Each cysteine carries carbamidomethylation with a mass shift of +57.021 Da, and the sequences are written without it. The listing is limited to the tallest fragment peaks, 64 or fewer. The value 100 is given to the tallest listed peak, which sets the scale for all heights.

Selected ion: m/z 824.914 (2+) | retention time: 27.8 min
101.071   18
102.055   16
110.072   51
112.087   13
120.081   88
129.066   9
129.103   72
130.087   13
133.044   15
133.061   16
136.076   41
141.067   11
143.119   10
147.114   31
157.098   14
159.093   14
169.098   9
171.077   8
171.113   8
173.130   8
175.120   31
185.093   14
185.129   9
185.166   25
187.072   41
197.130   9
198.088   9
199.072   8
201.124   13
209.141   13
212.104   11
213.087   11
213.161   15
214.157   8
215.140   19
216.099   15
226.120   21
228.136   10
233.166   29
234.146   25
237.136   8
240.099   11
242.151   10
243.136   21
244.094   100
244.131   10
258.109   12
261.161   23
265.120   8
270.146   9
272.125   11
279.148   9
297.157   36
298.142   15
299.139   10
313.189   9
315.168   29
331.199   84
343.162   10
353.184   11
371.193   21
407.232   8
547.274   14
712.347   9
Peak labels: y1 +K (147.114) | y2 +S (234.146) | y3 +P (331.199) | y5 +TD (547.274) | b2 +AD (187.072) | b3 +G (244.094) | b4 +V (343.162) | y1-H2O (129.103) | y1-NH3 (130.087) | y3-H2O (313.189) | a3 (216.099) | a4 (315.168) | int DGV (272.125) | int LEQ-H2O (353.184) | int LEQ (371.193) | immonium Q (101.071) | immonium E (102.055) | immonium F (120.081)
Match: ADGVFLEQLETDPSK (0.99)
Molecular formula: C72H113N17O27; Calculated mass: 1647.7992 Da; Cleavages seen: 7 of 14; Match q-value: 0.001; Precursor neutral mass: 1647.813 Da; Specificity: one end was not made by the enzyme; Order not fixed by the main ion series: A1-D2, F5-E10, T11-D12

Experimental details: Species in the dataset: Rattus norvegicus and Clonorchis sinensis. Proteome characterisation of adult Clonorchis sinensis liver flukes, a carcinogenic parasite, to find excretory-secretory products, tegument proteins and outer surface proteins. Three fractions were each analysed once: 6-h culture supernatant, sequentially extracted tegument, and surface-biotinylated proteins purified by streptavidin. Proteins in urea lysis buffer were acetone precipitated, reduced, alkylated and trypsin digested, then desalted on Strata X SPE. NanoLC (EASY-nLC 1000, C18) coupled to an LTQ Orbitrap Elite, data-dependent top-20 HCD. The sample: time: adult stage. enzyme=trypsin. Which instrument? LTQ Orbitrap Elite.